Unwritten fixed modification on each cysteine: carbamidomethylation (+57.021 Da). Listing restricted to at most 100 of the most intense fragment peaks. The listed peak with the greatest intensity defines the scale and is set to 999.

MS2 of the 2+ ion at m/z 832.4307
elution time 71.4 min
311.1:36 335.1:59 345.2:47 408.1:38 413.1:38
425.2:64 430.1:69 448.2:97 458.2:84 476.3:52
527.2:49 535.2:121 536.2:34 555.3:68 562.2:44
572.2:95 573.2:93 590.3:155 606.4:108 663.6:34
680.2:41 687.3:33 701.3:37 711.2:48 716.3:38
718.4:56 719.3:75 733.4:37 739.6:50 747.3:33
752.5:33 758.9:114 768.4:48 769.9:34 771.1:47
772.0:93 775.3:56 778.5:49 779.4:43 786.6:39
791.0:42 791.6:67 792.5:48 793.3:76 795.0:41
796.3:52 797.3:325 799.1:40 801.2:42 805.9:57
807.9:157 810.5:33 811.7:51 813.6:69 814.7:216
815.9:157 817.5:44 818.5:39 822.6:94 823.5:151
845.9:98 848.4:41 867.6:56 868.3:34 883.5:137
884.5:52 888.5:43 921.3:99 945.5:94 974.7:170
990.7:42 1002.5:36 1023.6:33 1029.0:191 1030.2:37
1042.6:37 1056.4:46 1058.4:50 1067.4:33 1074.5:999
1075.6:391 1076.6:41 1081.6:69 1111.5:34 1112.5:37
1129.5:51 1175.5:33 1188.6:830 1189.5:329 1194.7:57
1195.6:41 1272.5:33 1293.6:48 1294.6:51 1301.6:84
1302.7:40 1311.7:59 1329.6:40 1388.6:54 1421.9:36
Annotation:
535.2: y5
606.4: y6 +A
719.3: y7 +L
848.4: y8 +E
1074.5: y10 +PE
1188.6: y11 +N
1301.6: y12 +I
1388.6: y13 +S
797.3: y15(2+) +GF
476.3: b5
590.3: b6 +N
687.3: b7 +P
945.5: b9 +EE
1058.4: b10 +L
1129.5: b11 +A
1329.6: b13 +SI
1056.4: y10-H2O
345.2: b4-H2O
458.2: b5-H2O
572.2: b6-H2O
1111.5: b11-H2O
1112.5: b11-NH3
1311.7: b13-H2O
562.2: a6
448.2: y4 or a5
823.5: precursor-H2O(2+)
536.2: y5 iso1
1075.6: y10 iso1
1189.5: y11 iso1
1302.7: y12 iso1
Plausible peptides: {"AGFSINPEELASITSK": "99%"}
Modifications: none; Theoretical neutral mass: 1662.8465 Da; Bonds covered: 11 of 15; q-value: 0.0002; Neutral mass: 1662.847 Da

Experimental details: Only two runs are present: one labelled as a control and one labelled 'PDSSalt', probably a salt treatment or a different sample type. Proteolysis was carried out with trypsin. Fragmentation was carried out by CID. Expect fragment mass errors of up to 0.5 m/z.